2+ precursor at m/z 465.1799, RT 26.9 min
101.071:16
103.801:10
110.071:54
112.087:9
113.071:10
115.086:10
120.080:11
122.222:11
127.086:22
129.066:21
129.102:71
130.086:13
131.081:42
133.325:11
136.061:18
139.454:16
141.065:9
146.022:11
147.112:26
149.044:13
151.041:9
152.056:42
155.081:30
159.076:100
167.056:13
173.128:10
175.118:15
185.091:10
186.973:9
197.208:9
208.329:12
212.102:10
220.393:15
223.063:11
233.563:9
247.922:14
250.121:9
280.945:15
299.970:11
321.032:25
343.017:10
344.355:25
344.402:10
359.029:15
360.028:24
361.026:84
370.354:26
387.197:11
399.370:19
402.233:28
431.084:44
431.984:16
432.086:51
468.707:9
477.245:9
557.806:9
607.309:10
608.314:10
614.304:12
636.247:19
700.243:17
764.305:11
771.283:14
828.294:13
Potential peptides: {"TGAGMM[+15.9949]DCK": 0.60, "TGAGM[+15.9949]MDCK": 0.40}
Source protein: Elongation factor Ts (tsf, P0A6P3) | Position in protein: 16-24 | Observed mass: 928.345 Da
Explained peaks for the first candidate: 129.10: y1-18, 130.09: y1-17, 131.08: a2, 141.07: b2-18, 147.11: y1, 159.08: b2, 212.10: b3-18, 250.12: y2, 636.25: y6-64, 700.24: y6, 764.31: y8-64, 771.28: y7, 828.29: y8

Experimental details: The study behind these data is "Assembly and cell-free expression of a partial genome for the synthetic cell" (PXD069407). Experimental condition: material: cell-free expression reaction (PURE system); time: 16 h at 37 °C; extract: tryptic digest. Protease: trypsin. The data come from Q Exactive.